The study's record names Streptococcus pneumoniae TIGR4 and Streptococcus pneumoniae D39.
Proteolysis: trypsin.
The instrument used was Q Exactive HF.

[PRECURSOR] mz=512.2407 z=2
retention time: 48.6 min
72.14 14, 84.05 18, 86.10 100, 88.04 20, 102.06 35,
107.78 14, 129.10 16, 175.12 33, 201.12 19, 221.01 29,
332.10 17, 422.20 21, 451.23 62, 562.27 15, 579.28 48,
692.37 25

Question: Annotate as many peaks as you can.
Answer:
- y1+, 175.12
- y3+, 451.23
- y4+, 579.28
- y5+, 692.37
- b3+, 332.10
- y4-NH3+, 562.27
- a1+, 102.06
- imm. E-H2O, 84.05
- imm. L/I, 86.10
- imm. D, 88.04

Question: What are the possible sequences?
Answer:
  ESDLQFER [very strong, 99%]